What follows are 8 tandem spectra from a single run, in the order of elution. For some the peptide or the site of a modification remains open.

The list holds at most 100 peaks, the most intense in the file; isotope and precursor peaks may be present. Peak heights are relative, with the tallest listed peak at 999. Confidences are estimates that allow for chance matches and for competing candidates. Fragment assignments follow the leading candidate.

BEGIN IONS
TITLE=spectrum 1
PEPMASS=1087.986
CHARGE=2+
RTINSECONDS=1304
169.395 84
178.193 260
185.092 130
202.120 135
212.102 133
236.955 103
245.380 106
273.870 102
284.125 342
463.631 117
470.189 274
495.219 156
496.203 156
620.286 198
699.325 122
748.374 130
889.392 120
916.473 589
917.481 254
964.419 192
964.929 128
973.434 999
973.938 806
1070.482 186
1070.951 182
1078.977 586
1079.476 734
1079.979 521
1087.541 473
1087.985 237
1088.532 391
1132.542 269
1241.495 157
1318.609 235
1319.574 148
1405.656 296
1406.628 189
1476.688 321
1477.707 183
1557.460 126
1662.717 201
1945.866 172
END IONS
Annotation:
y6 620.286
y7 +K 748.374
y9 +PA 916.473
y11 +SE 1132.542
y13 +GE 1318.609
y14 +S 1405.656
y15 +A 1476.688
y17 +GE 1662.717
y18++ +D 889.392
y20 +PA 1945.866
y20++ 973.434
y20-H2O++ 964.419
b2-H2O 212.102
b5-H2O 495.219
b5-NH3 496.203
b13-H2O 1241.495
a2 202.120
p-H2O++ 1078.977
p++ 1087.985
int. PAD 284.125
int. PADGE 470.189
y9 isotope 917.481
y20-H2O++ isotope 964.929
y20++ isotope 973.938
p-H2O++ isotope 1079.476
p-H2O++ 2nd isotope 1079.979
Candidate: QTPADGEASGESEPAKGSEEAK 90%

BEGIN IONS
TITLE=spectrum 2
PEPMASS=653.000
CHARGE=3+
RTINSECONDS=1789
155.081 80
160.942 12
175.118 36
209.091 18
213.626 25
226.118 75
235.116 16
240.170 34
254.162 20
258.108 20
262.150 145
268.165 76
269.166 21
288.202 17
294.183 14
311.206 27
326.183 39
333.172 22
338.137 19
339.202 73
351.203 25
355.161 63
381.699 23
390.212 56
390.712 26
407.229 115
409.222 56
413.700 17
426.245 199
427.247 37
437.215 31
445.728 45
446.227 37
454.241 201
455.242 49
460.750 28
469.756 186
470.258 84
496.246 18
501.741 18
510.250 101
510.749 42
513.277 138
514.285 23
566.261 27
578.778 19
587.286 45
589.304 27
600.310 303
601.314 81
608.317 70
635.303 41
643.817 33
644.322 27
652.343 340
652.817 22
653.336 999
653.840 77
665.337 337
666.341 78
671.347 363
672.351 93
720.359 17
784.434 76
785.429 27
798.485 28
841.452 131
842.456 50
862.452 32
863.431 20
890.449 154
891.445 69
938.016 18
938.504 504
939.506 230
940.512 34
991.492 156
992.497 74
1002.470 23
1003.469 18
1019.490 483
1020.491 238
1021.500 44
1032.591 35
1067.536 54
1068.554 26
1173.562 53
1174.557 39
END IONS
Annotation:
y1 +R 175.118
y4 +PPG 426.245
y4++ 213.626
y5 +S 513.277
y6 +S 600.310
y7 +A 671.347
y8 +L 784.434
y9 +G 841.452
y10 +P 938.504
y10++ 469.756
b2 +RP 254.162
b4 +AE 454.241
b6 +PG 608.317
b7 +G 665.337
b7++ 333.172
b8++ +P 381.699
b9 +Q 890.449
b9++ 445.728
b10 +E 1019.490
b10++ 510.250
b12 +PG 1173.562
b12++ 587.286
b18++ 863.431
y4-NH3 409.222
y5-NH3 496.246
y10-H2O++ 460.750
y12-H2O++ 589.304
b4-NH3 437.215
b10-NH3 1002.470
b12-NH3++ 578.778
a9 862.452
a10 991.492
int. PG 155.081
int. PQ 226.118
int. QE 258.108
int. PGL 268.165
int. PGLA 339.202
int. PQE 355.161
int. PGL isotope 269.166
y4 isotope 427.247
b9++ isotope 446.227
b4 isotope 455.242
y10++ isotope 470.258
b10++ isotope 510.749
y5 isotope 514.285
y6 isotope 601.314
b7 isotope 666.341
y7 isotope 672.351
y9 isotope 842.456
b9 isotope 891.445
y10 isotope 939.506
y10 2nd isotope 940.512
a10 isotope 992.497
b10-NH3 isotope 1003.469
b10 isotope 1020.491
b10 2nd isotope 1021.500
b12 isotope 1174.557
Candidate: RPAEPGGPQEPGLASSPPGR 99%

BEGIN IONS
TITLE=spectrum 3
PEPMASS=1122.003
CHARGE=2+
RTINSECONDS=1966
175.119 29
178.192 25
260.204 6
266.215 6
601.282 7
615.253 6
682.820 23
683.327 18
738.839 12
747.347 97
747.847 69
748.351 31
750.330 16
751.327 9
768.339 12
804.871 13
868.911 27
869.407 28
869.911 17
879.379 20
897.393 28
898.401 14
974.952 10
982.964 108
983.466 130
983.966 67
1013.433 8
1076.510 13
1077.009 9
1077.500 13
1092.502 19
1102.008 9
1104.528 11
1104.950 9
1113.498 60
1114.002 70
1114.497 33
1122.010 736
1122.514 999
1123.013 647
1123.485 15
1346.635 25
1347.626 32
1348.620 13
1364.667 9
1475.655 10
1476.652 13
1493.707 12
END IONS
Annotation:
y1 +R 175.119
y6 768.339
y7 +E 897.393
y11 1364.667
y11++ 682.820
y12 +E 1493.707
y12++ 747.347
y13++ +D 804.871
y14++ +K 868.911
y16++ +VE 982.964
b6 750.330
b7 +E 879.379
b11 1346.635
b12 +E 1475.655
y11-NH3 1347.626
y12-NH3 1476.652
y12-NH3++ 738.839
p-NH3++ 1113.498
p++ 1122.010
y11++ isotope 683.327
y12++ isotope 747.847
y12++ 2nd isotope 748.351
b6 isotope 751.327
y14++ isotope 869.407
y14++ 2nd isotope 869.911
y7 isotope 898.401
y16++ isotope 983.466
y16++ 2nd isotope 983.966
p-NH3++ isotope 1114.002
p-NH3++ 2nd isotope 1114.497
p++ isotope 1122.514
p++ 2nd isotope 1123.013
y11-NH3 isotope 1348.620
Candidate: YDVEKDEPVRDENGYC(cam)VR 90%

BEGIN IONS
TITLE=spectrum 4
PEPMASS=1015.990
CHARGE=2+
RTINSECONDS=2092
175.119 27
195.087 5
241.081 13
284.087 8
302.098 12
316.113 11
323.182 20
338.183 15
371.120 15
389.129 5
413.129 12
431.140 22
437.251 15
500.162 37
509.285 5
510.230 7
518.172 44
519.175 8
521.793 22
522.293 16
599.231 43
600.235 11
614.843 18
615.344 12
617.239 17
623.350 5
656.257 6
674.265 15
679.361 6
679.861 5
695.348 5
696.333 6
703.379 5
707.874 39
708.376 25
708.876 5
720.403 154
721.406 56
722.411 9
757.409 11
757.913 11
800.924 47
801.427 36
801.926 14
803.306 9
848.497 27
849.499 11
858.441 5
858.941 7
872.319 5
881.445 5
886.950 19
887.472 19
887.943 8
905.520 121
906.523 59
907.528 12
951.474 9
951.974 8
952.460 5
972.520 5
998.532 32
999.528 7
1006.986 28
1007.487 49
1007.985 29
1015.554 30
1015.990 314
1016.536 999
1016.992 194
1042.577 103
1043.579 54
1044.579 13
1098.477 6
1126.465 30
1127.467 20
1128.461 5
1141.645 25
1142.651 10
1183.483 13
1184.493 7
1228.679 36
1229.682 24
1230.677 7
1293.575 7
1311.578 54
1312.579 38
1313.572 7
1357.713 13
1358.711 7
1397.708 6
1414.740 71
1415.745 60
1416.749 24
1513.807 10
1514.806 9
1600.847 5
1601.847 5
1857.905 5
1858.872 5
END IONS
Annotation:
y1 +R 175.119
y2 +Y 338.183
y3 +V 437.251
y5 +SV 623.350
y6 +P 720.403
y7 +K 848.497
y8 +G 905.520
y9 +H 1042.577
y9++ 521.793
y10 +V 1141.645
y11 +S 1228.679
y11++ 614.843
y12 +E 1357.713
y12++ 679.361
y13 +G 1414.740
y13++ 707.874
y14 +V 1513.807
y14++ 757.409
y15 +S 1600.847
y15++ 800.924
y16++ +D 858.441
y17++ +G 886.950
y18++ +E 951.474
b3 +(ac)-SEG 316.113
b4 +D 431.140
b5 +S 518.172
b6 +V 617.239
b7 +G 674.265
b8 +E 803.306
b11 +SVH 1126.465
b12 +G 1183.483
b13 +K 1311.578
y6-NH3 703.379
y13-NH3 1397.708
b2-H2O 241.081
b4-H2O 413.129
b5-H2O 500.162
b6-H2O 599.231
b7-H2O 656.257
b9-H2O 872.319
b13-H2O 1293.575
p-H2O++ 1006.986
p-NH3++ 1007.487
p++ 1015.990
int. HG 195.087
int. EGD-H2O 284.087
int. EGD 302.098
int. HGK 323.182
int. EGDS 389.129
b5 isotope 519.175
y9++ isotope 522.293
b6-H2O isotope 600.235
y11++ isotope 615.344
y12++ isotope 679.861
y13++ isotope 708.376
y13++ 2nd isotope 708.876
y6 isotope 721.406
y6 2nd isotope 722.411
y14++ isotope 757.913
y15++ isotope 801.427
y15++ 2nd isotope 801.926
y7 isotope 849.499
y16++ isotope 858.941
y8 isotope 906.523
y8 2nd isotope 907.528
y18++ isotope 951.974
p-NH3++ isotope 1007.985
y9 isotope 1043.579
y9 2nd isotope 1044.579
b11 isotope 1127.467
b11 2nd isotope 1128.461
y10 isotope 1142.651
b12 isotope 1184.493
y11 isotope 1229.682
y11 2nd isotope 1230.677
b13 isotope 1312.579
b13 2nd isotope 1313.572
y12 isotope 1358.711
y13 isotope 1415.745
y13 2nd isotope 1416.749
y14 isotope 1514.806
y15 isotope 1601.847
Candidate: (ac)-SEGDSVGESVHGKPSVVYR 99%

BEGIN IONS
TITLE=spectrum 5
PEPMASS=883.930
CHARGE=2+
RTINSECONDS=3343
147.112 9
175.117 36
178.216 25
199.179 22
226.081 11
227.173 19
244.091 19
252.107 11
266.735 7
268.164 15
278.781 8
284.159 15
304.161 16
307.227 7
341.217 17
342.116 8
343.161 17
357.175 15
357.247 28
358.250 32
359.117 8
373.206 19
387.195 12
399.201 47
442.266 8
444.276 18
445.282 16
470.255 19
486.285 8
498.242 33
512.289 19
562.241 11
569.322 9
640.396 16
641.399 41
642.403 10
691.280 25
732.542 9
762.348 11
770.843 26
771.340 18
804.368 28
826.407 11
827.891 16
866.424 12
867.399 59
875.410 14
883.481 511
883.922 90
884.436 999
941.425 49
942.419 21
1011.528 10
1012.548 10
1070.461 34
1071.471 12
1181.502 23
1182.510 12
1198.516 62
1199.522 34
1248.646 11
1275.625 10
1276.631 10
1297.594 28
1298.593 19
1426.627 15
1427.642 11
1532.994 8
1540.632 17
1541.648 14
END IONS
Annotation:
y1 +R 175.117
y2 +E 304.161
y4 +EE 562.241
y5 +E 691.280
y6 +L 804.368
y7 +H 941.425
y8 +E 1070.461
y9 +Q 1198.516
y10 +V 1297.594
y11 +E 1426.627
y12++ +N 770.843
b2 +LL 227.173
b3 +N 341.217
b4 +E 470.255
b5 +V 569.322
b7 +QE 826.407
y9-NH3 1181.502
a2 199.179
p-NH3++ 875.410
p++ 883.922
int. NE-H2O 226.081
int. NE 244.091
int. NEV 343.161
int. LNE 357.175
y12++ isotope 771.340
y8 isotope 1071.471
y9-NH3 isotope 1182.510
y9 isotope 1199.522
y10 isotope 1298.593
y11 isotope 1427.642
Candidate: LLNEVQEHLEEEER 99%

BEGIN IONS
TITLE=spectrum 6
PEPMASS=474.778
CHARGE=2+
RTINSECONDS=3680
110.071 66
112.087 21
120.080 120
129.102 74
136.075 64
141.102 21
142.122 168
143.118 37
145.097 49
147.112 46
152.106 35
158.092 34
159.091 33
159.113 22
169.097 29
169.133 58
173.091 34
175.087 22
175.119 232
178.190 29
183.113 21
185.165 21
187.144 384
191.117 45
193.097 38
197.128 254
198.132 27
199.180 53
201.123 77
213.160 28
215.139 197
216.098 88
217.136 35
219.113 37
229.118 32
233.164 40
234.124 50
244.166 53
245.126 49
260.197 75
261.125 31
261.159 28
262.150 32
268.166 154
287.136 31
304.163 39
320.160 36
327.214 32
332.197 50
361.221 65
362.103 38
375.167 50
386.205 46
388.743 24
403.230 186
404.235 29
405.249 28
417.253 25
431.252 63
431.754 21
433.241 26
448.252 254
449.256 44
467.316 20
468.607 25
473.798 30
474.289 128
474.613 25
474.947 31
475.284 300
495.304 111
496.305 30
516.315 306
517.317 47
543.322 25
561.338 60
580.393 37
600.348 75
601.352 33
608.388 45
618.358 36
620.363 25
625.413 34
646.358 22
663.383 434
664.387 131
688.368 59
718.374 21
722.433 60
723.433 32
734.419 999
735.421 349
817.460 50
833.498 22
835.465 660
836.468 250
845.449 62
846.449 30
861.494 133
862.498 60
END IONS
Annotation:
y1 +R 175.119
y2 +E 304.163
y3 +V 403.230
y4 +I 516.315
y5 +F 663.383
y5++ 332.197
y6 +A 734.419
y7 +T 835.465
b2 +IT 215.139
b4 +AF 433.241
y1-NH3 158.092
y2-NH3 287.136
y3-NH3 386.205
y5-NH3 646.358
y7-H2O 817.460
b2-H2O 197.128
b3-H2O 268.166
a2 187.144
a4 405.249
int. TA-CO 145.097
int. TA 173.091
int. IV-CO 185.165
int. AF-CO 191.117
int. VE-CO 201.123
int. IV 213.160
int. AF 219.113
int. VE 229.118
int. FI-CO 233.164
int. FI 261.159
int. TAF 320.160
imm R-NH3 112.087
imm F 120.080
b2-H2O isotope 198.132
y3 isotope 404.235
y4 isotope 517.317
y5 isotope 664.387
y6 isotope 735.421
y7 isotope 836.468
Candidate: ITAFIVER 99%

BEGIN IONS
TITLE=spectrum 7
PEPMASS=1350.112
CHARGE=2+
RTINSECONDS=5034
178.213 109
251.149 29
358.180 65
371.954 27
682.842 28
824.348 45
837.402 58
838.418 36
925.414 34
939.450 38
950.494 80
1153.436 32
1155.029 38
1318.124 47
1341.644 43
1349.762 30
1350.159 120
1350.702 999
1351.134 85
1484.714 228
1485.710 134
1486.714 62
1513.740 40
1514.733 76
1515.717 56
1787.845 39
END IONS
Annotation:
y6 837.402
y7 +I 950.494
y12 1484.714
y15 +STD 1787.845
p-CH4SO++ 1318.124
int. PIM(ox) 358.180
y12 isotope 1485.710
y12 2nd isotope 1486.714
Candidate: VEYPIM(ox)YSTDPENGHIFNC(cam)IQR 60%

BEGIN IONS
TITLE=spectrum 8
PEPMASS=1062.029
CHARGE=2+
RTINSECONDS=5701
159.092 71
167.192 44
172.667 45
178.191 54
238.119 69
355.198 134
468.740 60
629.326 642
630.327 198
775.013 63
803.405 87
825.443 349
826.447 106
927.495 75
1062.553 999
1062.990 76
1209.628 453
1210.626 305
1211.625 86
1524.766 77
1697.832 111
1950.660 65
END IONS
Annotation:
y6 629.326
y8 +PV 825.443
y11 +PWT 1209.628
y15 1697.832
b4 355.198
b3-H2O 238.119
imm W 159.092
y6 isotope 630.327
y8 isotope 826.447
y11 isotope 1210.626
y11 2nd isotope 1211.625
Candidate: APSVASSWQPWTPVPQAGEK 90%

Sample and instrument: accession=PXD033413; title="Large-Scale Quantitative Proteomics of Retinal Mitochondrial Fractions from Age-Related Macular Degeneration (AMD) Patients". The sample comes from Homo sapiens. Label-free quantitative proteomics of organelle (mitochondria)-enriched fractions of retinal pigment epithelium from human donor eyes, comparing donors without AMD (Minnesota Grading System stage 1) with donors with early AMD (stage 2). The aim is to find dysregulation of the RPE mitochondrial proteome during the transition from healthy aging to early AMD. Conditions of this sample: material: retinal pigment epithelium, organelle-enriched fraction; clinical group: no AMD (Minnesota Grading System stage 1). Enzyme used for proteolysis: trypsin. Measured on Orbitrap Fusion Lumos.